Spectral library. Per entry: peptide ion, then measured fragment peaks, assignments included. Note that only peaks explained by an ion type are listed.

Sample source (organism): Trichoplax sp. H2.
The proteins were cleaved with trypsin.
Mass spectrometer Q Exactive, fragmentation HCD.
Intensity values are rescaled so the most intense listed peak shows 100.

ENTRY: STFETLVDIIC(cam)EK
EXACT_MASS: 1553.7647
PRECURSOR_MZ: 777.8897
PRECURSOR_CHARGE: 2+
#Ion m/z,Abundance,Annotation
120.080,100,imm F
129.102,20,y1-H2O
130.086,5,y1-NH3
133.043,3,imm C(cam)
147.112,8,y1
161.091,7,a2
171.075,6,b2-H2O
189.086,10,b2
258.143,4,y2-H2O
276.154,4,y2
318.143,21,b3-H2O
328.185,3,internal LVD
336.153,3,b3
360.153,8,internal TFE-H2O
378.164,9,internal TFE
436.184,30,y3
465.195,5,b4
548.232,6,b5-H2O
549.268,15,y4
876.444,31,y7
989.526,15,y8
1090.575,26,y9
1201.605,5,y10-H2O
1219.616,13,y10
1366.683,4,y11
Confidence: almost certain

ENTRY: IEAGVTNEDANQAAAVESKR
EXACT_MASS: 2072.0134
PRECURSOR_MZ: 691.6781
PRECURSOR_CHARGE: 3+
#Ion m/z,Abundance,Annotation
175.119,35,y1
201.123,5,internal VT
215.139,100,a2
216.098,28,internal TN
226.082,4,internal NE-H2O
243.133,88,b2
244.092,5,internal NE
258.108,5,internal EAG
314.171,8,b3
329.183,6,internal AGVT
357.178,9,internal EAGV
371.192,7,b4
380.717,5,y7^2
390.245,8,y3
519.292,28,y4
572.805,5,y11^2
618.356,24,y5
689.392,25,y6
760.432,34,y7
793.875,6,y15-NH3^2
802.384,33,y15^2
831.464,35,y8
880.434,7,y17^2
907.440,8,y18-NH3^2
915.953,42,y18^2
959.536,6,y9
1073.571,17,y10
1144.599,15,y11
1259.620,8,y12
Confidence: almost certain